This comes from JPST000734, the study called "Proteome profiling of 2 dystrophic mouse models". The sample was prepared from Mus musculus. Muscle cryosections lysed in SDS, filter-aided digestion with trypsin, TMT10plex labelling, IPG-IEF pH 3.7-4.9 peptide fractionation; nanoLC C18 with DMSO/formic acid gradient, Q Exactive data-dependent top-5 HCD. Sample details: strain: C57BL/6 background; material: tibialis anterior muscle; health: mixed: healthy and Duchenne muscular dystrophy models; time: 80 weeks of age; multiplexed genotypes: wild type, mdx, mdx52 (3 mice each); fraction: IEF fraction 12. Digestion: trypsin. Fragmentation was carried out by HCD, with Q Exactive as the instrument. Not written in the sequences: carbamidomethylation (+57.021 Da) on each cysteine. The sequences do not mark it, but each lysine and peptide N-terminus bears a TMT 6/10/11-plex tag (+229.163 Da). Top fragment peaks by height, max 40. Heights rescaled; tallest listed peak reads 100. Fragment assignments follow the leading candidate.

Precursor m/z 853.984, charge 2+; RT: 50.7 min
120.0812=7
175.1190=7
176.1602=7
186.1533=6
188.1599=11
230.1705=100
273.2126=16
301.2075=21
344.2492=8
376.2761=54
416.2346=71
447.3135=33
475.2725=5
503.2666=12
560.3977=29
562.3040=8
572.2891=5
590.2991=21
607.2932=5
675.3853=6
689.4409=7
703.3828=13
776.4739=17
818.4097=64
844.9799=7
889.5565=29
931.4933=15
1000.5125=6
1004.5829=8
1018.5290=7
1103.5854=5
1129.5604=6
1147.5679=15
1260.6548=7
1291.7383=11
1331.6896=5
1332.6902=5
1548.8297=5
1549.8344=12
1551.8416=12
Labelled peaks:
m/z 230.1705: tag ion
m/z 273.2126: a1+
m/z 301.2075: b1+
m/z 376.2761: y1+
m/z 416.2346: b2+
m/z 447.3135: y2+
m/z 475.2725: a3+
m/z 503.2666: b3+
m/z 560.3977: y3+
m/z 562.3040: a4+
m/z 572.2891: b4-H2O+
m/z 590.2991: b4+
m/z 675.3853: a5+
m/z 689.4409: y4+
m/z 703.3828: b5+
m/z 776.4739: y5+
m/z 818.4097: b6+
m/z 844.9799: precursor-H2O++
m/z 889.5565: y6+
m/z 931.4933: b7+
m/z 1000.5125: b8-H2O+
m/z 1004.5829: y7+
m/z 1018.5290: b8+
m/z 1129.5604: b9-H2O+
m/z 1147.5679: b9+
m/z 1260.6548: b10+
m/z 1291.7383: y10+
m/z 1331.6896: b11+
m/z 1332.6902: b11+ isotope
Peptide call: ADSSLDLSELAK, 0.99
Calculated monoisotopic mass: 1705.9504 Da; Cleavages seen: 11 of 11; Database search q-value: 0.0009; Source protein: GIT ArfGAP 2 (Git2, E9PVA6); Measured neutral mass: 1705.953 Da